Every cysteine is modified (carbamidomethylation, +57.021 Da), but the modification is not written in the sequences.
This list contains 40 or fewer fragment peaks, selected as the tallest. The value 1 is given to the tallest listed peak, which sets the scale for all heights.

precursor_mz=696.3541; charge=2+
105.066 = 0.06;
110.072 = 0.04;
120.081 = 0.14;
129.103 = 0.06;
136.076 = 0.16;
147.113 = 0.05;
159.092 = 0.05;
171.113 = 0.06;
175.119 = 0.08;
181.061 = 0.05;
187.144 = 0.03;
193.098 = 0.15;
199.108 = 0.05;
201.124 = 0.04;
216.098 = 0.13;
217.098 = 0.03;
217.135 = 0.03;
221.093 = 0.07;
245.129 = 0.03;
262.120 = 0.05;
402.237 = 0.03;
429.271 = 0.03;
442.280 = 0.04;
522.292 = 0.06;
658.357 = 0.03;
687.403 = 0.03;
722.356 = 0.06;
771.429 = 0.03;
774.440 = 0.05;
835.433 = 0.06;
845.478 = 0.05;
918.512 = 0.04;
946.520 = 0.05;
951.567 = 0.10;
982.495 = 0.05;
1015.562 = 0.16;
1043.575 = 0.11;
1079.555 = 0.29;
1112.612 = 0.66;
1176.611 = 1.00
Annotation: 175.119 y(1) +R | 722.356 y(6) | 835.433 y(7) +L | 982.495 y(8) +F | 1079.555 y(9) +P | 1176.611 y(10) +P | 216.098 b(2) +SQ | 442.280 y(4)-CH4SO | 658.357 y(6)-CH4SO | 918.512 y(8)-CH4SO | 1015.562 y(9)-CH4SO | 1112.612 y(10)-CH4SO | 217.135 internal-PF-CO | 245.129 internal-PF | 120.081 imm F
Candidate sequences:
1) SQPPFLTDM(+15.99)ALR [99%]
Modifications: oxidation on M9
Formula: C61H98N16O19S
Backbone bonds with an ion: 6 of 11
Source protein: Trehalase (SMACR_04377, A0A8S8ZK28)
Observed mass: 1390.694 Da
Stretches of unproven order: S1-Q2, T7-L11

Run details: The sample is from Sordaria macrospora. The protease here was trypsin. Spectra from Q Exactive HF. Fragment m/z values are singly charged equivalents where a charge could be assigned, and as recorded otherwise.